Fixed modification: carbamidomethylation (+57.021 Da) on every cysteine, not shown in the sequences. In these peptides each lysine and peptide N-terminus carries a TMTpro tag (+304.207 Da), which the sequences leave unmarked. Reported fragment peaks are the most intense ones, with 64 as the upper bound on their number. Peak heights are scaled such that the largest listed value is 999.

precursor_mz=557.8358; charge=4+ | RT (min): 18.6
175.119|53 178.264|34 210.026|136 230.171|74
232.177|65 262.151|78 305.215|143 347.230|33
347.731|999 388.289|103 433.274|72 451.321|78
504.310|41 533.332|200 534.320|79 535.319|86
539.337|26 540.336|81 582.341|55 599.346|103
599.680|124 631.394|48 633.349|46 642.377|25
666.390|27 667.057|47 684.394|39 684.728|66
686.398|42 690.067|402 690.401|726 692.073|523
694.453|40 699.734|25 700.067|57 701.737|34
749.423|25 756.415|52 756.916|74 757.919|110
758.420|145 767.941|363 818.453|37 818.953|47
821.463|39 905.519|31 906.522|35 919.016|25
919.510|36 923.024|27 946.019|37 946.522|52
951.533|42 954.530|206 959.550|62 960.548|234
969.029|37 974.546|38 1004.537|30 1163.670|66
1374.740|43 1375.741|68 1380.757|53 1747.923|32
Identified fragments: 451.321 = y1 | 694.453 = y3 | 347.731 = y3^2 | 1163.670 = y8 | 582.341 = y8^2 | 433.274 = b1 | 504.310 = b2 | 633.349 = b3 | 533.332 = b4^2 | 631.394 = b6^2 | 767.941 = b9^2 | 305.215 = whole tag
Rank 1: QAEKPVASDSRK
Match confidence: very high, 99%
Mods: only the fixed ones | Molecular formula: C78[13C]21H169N21[15N]6O29 | Mass error: +1.6 ppm | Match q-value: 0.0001 | From protein: Ryanodine receptor 2 (Ryr2, E9Q401) | Protein positions: 2042-2053 | Protein's organism: Mus musculus | Precursor neutral mass: 2227.314 Da

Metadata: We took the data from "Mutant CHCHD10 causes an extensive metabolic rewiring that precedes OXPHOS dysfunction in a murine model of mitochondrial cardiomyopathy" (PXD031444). Organism: Mus musculus. Sample details: material: heart. enzyme=trypsin. Acquisition: HCD on Orbitrap Fusion Lumos.